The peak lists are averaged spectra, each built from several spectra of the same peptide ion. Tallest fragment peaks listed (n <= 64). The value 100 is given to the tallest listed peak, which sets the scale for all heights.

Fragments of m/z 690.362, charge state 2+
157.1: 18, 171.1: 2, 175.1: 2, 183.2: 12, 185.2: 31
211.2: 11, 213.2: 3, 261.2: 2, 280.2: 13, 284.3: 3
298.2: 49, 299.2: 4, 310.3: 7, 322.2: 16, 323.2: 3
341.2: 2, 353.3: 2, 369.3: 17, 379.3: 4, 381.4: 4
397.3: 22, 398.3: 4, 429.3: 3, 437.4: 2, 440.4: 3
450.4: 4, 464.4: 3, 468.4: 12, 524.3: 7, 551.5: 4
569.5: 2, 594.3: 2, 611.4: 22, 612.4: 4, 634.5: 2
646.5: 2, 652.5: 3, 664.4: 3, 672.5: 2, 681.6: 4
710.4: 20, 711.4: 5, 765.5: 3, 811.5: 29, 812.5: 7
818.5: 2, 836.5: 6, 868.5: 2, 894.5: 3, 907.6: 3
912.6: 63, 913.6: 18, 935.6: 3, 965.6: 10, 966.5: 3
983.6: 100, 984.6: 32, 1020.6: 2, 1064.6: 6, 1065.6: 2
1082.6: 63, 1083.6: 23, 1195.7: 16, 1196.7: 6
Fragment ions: 322.2: y2 +RF, 437.4: y3 +D, 524.3: y4 +S, 611.4: y5 +S, 710.4: y6 +V, 811.5: y7 +T, 912.6: y8 +T, 983.6: y9 +A, 1082.6: y10 +V, 1195.7: y11 +I, 185.2: b2 +SP, 298.2: b3 +I, 397.3: b4 +V, 468.4: b5 +A, 569.5: b6 +T, 594.3: y5-NH3, 894.5: y8-H2O, 965.6: y9-H2O, 1064.6: y10-H2O, 280.2: b3-H2O, 379.3: b4-H2O, 450.4: b5-H2O, 551.5: b6-H2O, 652.5: b7-H2O, 157.1: a2, 369.3: a4, 440.4: a5, 398.3: b4 isotope, 612.4: y5 isotope, 711.4: y6 isotope, 812.5: y7 isotope, 913.6: y8 isotope, 984.6: y9 isotope, 1083.6: y10 isotope
Call: SPIVATTVSSDRF
ID confidence: very strong, 99%
Mods: none | Chemical formula: C60H98N16O21 | Calculated monoisotopic mass: 1378.7092 Da

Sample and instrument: Origin (species): Zea mays. The method of fragmentation was HCD. Low-resolution MS/MS; allow 0.5 m/z on fragment masses.